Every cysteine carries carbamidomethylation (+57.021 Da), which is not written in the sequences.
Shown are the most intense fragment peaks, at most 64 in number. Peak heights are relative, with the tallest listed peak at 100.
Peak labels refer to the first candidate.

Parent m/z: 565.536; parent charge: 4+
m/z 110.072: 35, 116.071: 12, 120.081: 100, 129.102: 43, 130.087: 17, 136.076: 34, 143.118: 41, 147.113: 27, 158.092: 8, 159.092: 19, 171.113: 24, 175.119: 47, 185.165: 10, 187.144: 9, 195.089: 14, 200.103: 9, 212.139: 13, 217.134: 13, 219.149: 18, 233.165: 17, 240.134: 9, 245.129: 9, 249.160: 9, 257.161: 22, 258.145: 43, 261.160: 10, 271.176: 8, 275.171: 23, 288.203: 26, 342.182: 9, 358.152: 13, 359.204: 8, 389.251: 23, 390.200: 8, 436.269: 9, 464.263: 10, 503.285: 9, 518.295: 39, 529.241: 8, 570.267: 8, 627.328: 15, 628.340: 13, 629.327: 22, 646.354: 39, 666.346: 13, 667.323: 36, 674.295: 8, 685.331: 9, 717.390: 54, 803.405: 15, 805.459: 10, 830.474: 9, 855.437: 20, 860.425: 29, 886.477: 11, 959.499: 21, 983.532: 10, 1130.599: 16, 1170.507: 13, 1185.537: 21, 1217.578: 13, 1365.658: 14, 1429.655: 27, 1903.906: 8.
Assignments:
ion	m/z
y1 +R	175.119
y2 +L	288.203
y3 +T	389.251
y4 +E	518.295
y5 +Q	646.354
y6 +A	717.390
y7 +I	830.474
b2 +FL	261.160
b10	1185.537
b12 +PF	1429.655
y1-17	158.092
y2-17	271.176
y5-18	628.340
y5-17	629.327
b12-64	1365.658
a2	233.165
internal-AQ	200.103
internal-PF-28	217.134
internal-PF	245.129
internal-PPF	342.182
H immonium	110.072
F immonium	120.081
Putative peptide: FLM(+15.99)HNADKDPPFIAQETLR
ID confidence: very high
Also possible: n/a
Modified residues: oxidation on M3
Calculated monoisotopic mass: 2258.1154 Da
Explained intensity: 44%
Bond coverage: 9 of 18
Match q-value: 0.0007

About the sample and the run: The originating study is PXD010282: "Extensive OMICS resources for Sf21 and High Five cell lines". The study covers Spodoptera frugiperda and Trichoplusia ni. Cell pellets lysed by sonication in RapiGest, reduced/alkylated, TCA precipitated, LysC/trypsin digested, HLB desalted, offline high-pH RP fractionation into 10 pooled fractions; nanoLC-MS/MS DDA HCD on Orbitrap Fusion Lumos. Sample details: strain: Sf21; material: cells; extract: tryptic peptides, high pH reversed-phase prefractionated; method: MaxQuant Andromeda peak list, HCD FTMS. The protease used was trypsin. Fragment m/z values are singly charged equivalents where a charge could be assigned, and as recorded otherwise.